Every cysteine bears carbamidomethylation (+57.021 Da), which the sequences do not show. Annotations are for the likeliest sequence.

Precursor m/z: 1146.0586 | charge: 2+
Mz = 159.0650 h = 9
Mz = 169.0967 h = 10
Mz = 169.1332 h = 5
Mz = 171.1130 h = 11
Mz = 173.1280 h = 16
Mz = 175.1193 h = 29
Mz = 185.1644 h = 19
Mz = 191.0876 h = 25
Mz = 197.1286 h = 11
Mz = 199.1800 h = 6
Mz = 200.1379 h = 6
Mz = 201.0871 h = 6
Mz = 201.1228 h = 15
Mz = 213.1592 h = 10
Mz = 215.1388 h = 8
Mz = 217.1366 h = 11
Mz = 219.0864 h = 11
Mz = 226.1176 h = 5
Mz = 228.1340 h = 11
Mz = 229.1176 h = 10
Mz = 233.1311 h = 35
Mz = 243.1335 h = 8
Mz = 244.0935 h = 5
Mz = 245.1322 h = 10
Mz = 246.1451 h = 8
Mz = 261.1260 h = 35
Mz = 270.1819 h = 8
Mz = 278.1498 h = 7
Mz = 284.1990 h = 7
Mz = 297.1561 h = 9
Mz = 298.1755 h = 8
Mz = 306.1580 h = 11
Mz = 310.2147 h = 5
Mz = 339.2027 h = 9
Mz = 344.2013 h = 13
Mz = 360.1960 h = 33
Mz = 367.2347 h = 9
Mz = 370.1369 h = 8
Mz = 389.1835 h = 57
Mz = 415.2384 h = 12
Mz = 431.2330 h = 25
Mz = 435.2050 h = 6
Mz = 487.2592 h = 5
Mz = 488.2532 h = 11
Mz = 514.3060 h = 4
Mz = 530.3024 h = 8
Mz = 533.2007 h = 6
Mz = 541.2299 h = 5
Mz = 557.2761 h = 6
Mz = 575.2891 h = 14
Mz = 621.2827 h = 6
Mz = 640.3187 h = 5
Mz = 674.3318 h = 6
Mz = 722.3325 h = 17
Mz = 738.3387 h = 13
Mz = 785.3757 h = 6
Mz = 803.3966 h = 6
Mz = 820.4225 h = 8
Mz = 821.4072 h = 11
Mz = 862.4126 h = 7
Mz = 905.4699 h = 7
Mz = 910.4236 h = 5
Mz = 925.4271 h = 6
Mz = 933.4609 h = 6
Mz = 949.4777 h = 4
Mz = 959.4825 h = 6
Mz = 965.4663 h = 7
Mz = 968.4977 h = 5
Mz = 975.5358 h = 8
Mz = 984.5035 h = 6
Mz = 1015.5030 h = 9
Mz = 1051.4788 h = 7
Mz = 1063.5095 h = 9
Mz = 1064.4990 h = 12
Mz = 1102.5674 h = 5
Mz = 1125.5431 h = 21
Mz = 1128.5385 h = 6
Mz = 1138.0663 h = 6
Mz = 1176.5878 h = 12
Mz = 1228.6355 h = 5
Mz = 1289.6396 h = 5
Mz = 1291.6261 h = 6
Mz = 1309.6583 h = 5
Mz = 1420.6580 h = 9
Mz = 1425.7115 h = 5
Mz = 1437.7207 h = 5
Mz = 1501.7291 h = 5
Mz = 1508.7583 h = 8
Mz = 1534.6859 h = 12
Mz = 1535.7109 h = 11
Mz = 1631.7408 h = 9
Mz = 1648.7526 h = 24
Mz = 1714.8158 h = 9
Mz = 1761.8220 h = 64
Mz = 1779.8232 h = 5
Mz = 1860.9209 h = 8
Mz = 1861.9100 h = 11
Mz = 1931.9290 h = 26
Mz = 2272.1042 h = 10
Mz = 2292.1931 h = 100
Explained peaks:
175.1193,y_1
197.1286,b_2-64
233.1311,a_2
261.1260,b_2
270.1819,internal-VAV
284.1990,internal-IVA
306.1580,y_2
360.1960,b_3
367.2347,b_4-64
431.2330,b_4
435.2050,y_3
530.3024,b_5
621.2827,y_4
722.3325,y_5
803.3966,y_6-18
821.4072,y_6
1063.5095,y_8
1176.5878,y_9
1228.6355,b_11
1291.6261,y_10
1420.6580,y_11
1534.6859,y_12
1631.7408,y_13-17
1648.7526,y_13
1761.8220,y_14
1860.9209,y_15
1861.9100,y_15+i
1931.9290,y_16
What it could be:
#1 M[Oxidation]IVAVLNNEDLNQVTWEMR (prob. 99%)
Modifications: oxidation on M1
Calculated mass: 2290.1086 Da
Error: -2.6 ppm
Explained intensity: 38%
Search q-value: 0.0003
Observed mass: 2290.103 Da
Stretches of unproven order: M1-I2, N12-Q13

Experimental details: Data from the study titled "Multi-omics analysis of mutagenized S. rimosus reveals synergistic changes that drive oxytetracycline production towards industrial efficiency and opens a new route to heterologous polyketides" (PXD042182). Organism(s): Streptomyces rimosus subsp. rimosus. Recorded for this sample: material: cells. Proteins were proteolysed with trypsin. Recorded on Q Exactive HF. The software merged each recognised isotope cluster into one peak at charge 1.